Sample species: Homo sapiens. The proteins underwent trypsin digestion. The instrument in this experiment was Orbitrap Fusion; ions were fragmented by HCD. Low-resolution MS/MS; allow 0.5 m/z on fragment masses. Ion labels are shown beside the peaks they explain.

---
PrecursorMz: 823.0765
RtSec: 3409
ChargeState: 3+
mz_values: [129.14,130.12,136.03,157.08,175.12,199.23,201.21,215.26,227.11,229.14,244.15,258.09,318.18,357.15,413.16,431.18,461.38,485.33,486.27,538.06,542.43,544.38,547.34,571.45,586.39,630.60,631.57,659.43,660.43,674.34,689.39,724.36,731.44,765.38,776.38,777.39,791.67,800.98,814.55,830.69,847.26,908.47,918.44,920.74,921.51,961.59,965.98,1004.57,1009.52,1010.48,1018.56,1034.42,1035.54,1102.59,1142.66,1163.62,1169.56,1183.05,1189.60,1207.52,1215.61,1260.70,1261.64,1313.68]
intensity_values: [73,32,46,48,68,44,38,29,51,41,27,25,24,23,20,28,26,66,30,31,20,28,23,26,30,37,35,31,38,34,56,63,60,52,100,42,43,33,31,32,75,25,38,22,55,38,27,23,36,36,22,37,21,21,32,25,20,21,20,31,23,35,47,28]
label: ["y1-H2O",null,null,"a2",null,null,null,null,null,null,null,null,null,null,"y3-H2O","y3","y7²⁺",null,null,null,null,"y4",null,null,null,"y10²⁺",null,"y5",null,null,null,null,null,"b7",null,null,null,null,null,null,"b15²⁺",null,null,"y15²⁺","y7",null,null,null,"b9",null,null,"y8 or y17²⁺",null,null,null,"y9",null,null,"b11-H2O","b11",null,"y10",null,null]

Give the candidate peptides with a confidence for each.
{"LADTLNHEDPTPEIFDDIQRK": "98%"}

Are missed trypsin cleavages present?
1 in total, after R20.

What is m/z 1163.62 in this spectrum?
At m/z 1163.62 the ion is y9, which denotes the last 9 residues (EIFDDIQRK), charge 1+.